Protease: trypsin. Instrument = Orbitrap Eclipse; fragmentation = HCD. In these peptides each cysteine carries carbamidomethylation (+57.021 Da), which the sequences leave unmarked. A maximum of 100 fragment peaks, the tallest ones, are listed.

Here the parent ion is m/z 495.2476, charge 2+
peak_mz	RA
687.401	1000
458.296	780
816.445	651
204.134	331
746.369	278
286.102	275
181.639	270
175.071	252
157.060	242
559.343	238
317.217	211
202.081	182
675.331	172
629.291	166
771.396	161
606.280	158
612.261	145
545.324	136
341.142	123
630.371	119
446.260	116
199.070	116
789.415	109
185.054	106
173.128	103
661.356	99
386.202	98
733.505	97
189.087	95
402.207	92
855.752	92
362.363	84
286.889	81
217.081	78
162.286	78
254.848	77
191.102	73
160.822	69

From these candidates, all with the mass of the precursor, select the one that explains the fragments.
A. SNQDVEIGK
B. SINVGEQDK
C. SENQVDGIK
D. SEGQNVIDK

(A)
Count the b and y ions that match: 5 for A, 1 for B, 2 for C and 1 for D.

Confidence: 99%
Matched peaks: 185.054 is b2-NH3, 202.081 is b2, 204.134 is y2, 317.217 is y3, 446.260 is y4, 545.324 is y5